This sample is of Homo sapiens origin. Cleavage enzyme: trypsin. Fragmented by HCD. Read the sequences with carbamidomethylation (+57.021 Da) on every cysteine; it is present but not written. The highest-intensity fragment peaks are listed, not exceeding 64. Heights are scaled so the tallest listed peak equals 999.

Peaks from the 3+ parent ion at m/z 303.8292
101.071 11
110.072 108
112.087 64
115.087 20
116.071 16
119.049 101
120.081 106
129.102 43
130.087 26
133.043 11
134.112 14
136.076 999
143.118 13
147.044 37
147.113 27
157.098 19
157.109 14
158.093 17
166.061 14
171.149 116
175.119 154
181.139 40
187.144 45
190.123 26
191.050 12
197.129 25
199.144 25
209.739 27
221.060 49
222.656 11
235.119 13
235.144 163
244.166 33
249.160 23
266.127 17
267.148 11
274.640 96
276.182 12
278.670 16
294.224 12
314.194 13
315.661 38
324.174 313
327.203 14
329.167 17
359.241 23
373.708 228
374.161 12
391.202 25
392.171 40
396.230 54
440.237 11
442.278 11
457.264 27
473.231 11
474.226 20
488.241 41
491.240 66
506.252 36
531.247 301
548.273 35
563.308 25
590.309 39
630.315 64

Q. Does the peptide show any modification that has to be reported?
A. Negative.

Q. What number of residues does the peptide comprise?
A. Peptide length = 7 residues.

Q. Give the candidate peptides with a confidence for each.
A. YVVGCRR
Estimated confidence: very high, 98%

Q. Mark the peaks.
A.
112.087  R-NH3 immonium
129.102  internal VG-CO
133.043  C(cam) immonium
136.076  Y immonium
157.098  internal VG
157.109  y1-H2O
158.093  y1-NH3
171.149  internal VV-CO
175.119  y1
199.144  internal VV
235.144  a2
266.127  y4-NH3(2+)
274.640  y4(2+)
314.194  y2-NH3
315.661  y5-NH3(2+)
324.174  y5(2+)
373.708  y6(2+)
374.161  internal GCR
473.231  internal VGCR
474.226  y3-NH3
531.247  y4-NH3
548.273  y4
630.315  y5-NH3

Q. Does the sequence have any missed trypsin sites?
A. 1 missed: after R6.

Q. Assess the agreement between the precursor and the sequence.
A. The theoretical m/z is 303.8290, which gives an error of +0.8 ppm.